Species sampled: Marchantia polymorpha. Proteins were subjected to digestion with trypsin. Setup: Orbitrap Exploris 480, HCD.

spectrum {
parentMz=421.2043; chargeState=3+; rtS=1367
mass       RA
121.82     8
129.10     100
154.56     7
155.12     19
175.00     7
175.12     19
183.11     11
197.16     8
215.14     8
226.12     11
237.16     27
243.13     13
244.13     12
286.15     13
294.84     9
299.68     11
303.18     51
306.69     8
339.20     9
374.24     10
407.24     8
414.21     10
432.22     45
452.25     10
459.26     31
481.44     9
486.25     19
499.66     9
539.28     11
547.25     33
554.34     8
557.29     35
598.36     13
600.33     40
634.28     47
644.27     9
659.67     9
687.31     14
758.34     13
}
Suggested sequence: DKLEAASDEQR
Confidence in the match: 99%
Modifications: none; Precursor mass error: -2.8 ppm; Backbone bonds with an ion: 8 of 10; Protein: SAP domain-containing protein (AXG93_4363s1020, A0A176W2N2); Neutral mass: 1260.591 Da
Peak assignments: 175.12 (y1 +R); 303.18 (y2 +Q); 432.22 (y3 +E); 547.25 (y4 +D); 634.28 (y5 +S); 244.13 (b2 +DK); 486.25 (b4 +LE); 557.29 (b5 +A); 286.15 (y2-NH3); 414.21 (y3-H2O); 687.31 (y6-H2O); 758.34 (y7-H2O); 226.12 (b2-H2O); 339.20 (b3-H2O); 539.28 (b5-H2O); 215.14 (internal LE-CO); 243.13 (internal LE)